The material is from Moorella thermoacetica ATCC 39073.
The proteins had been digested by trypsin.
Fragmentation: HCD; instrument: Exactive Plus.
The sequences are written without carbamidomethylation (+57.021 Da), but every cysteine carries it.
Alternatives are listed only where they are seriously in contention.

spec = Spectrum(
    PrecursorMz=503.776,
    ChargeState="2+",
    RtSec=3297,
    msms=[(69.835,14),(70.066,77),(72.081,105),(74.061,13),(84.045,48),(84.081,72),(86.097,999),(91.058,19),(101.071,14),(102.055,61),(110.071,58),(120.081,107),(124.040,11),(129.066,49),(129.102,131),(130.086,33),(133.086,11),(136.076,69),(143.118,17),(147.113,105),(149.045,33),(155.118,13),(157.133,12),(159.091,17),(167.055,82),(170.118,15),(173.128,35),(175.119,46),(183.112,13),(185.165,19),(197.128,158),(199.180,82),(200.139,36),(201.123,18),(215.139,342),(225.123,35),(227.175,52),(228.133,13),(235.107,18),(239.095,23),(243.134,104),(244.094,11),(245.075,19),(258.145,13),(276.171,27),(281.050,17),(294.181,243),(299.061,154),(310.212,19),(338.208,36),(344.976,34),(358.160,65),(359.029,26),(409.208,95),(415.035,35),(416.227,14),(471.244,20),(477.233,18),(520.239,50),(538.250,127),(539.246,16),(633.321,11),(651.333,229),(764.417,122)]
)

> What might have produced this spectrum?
{"EIILEDFK": "99%"}

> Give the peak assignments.
| m/z | ion |
|---|---|
| 86.097 | Imm-L/I |
| 215.139 | a2+ |
| 294.181 | y2+ |
| 651.333 | y5+ |
| 129.102 | y1-H2O+ |
| 538.250 | y4+ |
| 764.417 | y6+ |
| 120.081 | Imm-F |
| 147.113 | y1+ |
| 243.134 | b2+ |
| 409.208 | y3+ |
| 199.180 | int. II-CO |
| 84.081 | Imm-K-NH3 |
| 358.160 | int. LED |
| 102.055 | a1+ |
| 227.175 | int. II |
| 520.239 | y4-H2O+ |
| 84.045 | Imm-E-H2O |
| 338.208 | b3-H2O+ |
| 225.123 | b2-H2O+ |
| 130.086 | y1-NH3+ |
| 276.171 | y2-H2O+ |
| 471.244 | int. ILED |
| 245.075 | int. ED |
| 633.321 | y5-H2O+ |